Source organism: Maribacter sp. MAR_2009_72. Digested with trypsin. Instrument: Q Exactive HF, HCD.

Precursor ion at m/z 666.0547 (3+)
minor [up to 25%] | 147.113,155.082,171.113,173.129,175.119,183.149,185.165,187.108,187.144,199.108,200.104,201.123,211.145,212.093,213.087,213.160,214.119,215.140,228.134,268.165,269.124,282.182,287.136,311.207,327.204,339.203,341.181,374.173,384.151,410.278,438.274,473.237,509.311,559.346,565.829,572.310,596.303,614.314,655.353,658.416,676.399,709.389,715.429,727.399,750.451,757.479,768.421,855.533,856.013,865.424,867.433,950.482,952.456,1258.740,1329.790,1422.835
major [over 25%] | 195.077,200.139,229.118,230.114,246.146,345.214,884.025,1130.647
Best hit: TQGPLAVAKPFEVVTIPTK
Probability correct: 99%
Could also be: none
PTMs: none; Precursor error: +0.9 ppm; Intensity explained: 63%; Bonds covered: 11 of 18; Observed mass: 1995.142 Da
Labelled peaks: 147.113 -> y1; 155.082 -> internal GP; 171.113 -> internal AV; 173.129 -> internal VT-28; 183.149 -> internal PL-28; 187.144 -> internal TI-28; 199.108 -> internal PT; 200.139 -> internal AK; 201.123 -> internal VT; 211.145 -> internal PL; 213.087 -> b2-17; 215.140 -> internal TI; 229.118 -> internal EV; 230.114 -> b2; 268.165 -> internal GPL; 269.124 -> b3-18; 282.182 -> internal PLA; 287.136 -> b3; 327.204 -> y3-18; 339.203 -> internal GPLA; 345.214 -> y3; 374.173 -> internal PFE; 473.237 -> internal PFEV; 559.346 -> y5; 565.829 -> y10(2+); 572.310 -> internal PFEVV; 658.416 -> y6; 750.451 -> y14(2+); 757.479 -> y7; 884.025 -> y17(2+); 1130.647 -> y10; 1258.740 -> y11; 1329.790 -> y12